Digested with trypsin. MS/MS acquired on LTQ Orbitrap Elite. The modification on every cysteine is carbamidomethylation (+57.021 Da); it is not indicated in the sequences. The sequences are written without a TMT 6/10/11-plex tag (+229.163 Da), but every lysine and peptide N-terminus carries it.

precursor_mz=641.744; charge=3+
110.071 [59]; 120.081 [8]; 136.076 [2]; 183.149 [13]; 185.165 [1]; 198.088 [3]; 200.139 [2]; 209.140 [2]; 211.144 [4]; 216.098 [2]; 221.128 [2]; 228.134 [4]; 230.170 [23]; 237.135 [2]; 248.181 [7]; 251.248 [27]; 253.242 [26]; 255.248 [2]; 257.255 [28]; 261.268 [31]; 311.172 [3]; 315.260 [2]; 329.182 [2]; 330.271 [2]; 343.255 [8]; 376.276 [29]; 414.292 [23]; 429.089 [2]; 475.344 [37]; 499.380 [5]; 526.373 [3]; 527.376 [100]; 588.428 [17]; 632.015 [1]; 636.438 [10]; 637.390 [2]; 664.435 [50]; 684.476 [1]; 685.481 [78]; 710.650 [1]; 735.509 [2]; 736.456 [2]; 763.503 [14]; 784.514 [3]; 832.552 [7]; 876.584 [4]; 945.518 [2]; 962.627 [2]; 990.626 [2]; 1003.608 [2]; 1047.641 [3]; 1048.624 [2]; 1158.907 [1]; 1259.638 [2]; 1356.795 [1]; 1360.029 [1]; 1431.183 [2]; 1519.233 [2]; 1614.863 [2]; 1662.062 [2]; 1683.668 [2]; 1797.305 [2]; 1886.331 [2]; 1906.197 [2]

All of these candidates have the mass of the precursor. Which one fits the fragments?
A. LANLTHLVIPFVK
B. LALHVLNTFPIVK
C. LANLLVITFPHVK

LALHVLNTFPIVK, candidate B.

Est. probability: 0.99
Ions assigned: y1 (376.276) | y2 (475.344) | y3 (588.428) | y4 (685.481) | y5 (832.552) | y7 (1047.641) | b1 (343.255) | b2 (414.292) | b3 (527.376) | b4 (664.435) | b5 (763.503) | b6 (876.584) | b7 (990.626) | a1 (315.260) | a3 (499.380) | a4 (636.438) | a5 (735.509) | internal PI-CO (183.149) | internal NT-H2O (198.088) | internal LN-CO (200.139) | internal HV-CO (209.140) | internal PI (211.144) | internal NT (216.098) | internal LN (228.134) | internal HV (237.135) | internal LNT-H2O (311.172) | internal LNT (329.182) | imm(H) (110.071) | imm(F) (120.081) | cleaved tag (230.170)